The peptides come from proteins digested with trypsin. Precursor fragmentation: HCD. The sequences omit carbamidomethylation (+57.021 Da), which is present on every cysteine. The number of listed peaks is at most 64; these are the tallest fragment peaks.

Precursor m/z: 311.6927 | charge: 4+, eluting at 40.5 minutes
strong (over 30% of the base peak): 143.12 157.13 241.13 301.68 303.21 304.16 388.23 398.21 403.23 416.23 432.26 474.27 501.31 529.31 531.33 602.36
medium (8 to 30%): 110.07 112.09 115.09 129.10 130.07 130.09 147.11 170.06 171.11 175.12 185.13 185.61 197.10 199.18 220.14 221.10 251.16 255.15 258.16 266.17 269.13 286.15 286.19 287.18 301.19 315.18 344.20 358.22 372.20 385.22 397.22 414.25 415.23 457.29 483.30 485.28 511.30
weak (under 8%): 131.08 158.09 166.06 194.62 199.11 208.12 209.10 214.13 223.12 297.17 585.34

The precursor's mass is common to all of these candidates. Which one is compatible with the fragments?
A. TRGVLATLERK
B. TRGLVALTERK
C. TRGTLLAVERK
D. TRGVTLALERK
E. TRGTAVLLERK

C: TRGTLLAVERK. Matched b and y fragment ions: 7 for A, 6 for B, 13 for C, 7 for D and 8 for E.

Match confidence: 0.99
Annotation: 112.09 imm. R-NH3, 129.10 y1-H2O, 130.09 y1-NH3, 143.12 internal-AV-CO, 147.11 y1, 157.13 internal-LA-CO, 158.09 b3 2+, 171.11 internal-AV, 185.13 internal-LA, 214.13 internal-RG, 241.13 b2-NH3, 258.16 b2, 266.17 y4 2+, 286.15 internal-ER, 286.19 y2-NH3, 287.18 a3, 297.17 b3-H2O, 301.68 y5 2+, 303.21 y2, 315.18 b3, 358.22 y6 2+, 385.22 internal-VER, 388.23 a4, 398.21 b4-H2O, 414.25 y3-H2O, 415.23 y3-NH3, 416.23 b4, 432.26 y3, 501.31 a5, 511.30 b5-H2O, 529.31 b5, 531.33 y4, 585.34 y5-NH3, 602.36 y5